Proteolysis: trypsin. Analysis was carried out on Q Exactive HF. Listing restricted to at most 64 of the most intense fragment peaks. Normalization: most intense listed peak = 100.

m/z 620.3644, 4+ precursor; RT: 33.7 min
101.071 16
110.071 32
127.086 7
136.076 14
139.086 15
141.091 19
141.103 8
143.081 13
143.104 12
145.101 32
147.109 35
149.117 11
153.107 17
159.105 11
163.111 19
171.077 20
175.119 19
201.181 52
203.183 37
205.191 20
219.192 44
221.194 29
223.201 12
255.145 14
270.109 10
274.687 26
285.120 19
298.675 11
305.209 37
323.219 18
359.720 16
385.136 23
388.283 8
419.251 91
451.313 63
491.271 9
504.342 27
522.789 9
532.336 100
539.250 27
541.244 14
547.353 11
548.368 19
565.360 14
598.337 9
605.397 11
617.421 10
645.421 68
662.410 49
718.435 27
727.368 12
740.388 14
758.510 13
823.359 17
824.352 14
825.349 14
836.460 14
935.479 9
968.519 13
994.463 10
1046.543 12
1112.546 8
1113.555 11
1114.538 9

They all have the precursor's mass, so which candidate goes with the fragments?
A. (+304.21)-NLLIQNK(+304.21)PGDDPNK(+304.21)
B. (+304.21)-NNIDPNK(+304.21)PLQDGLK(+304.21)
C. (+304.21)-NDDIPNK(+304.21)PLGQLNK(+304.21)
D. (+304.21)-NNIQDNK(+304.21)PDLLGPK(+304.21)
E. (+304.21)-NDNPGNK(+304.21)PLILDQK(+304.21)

Choice A ((+304.21)-NLLIQNK(+304.21)PGDDPNK(+304.21)).

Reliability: 99%
Peak identities:
101.071	immonium Q
270.109	int PGD
305.209	tag ion
385.136	int PGDD
419.251	b1
451.313	y1
504.342	a2
532.336	b2
565.360	y2
617.421	a3
645.421	b3
662.410	y3
758.510	b4
1046.543	y7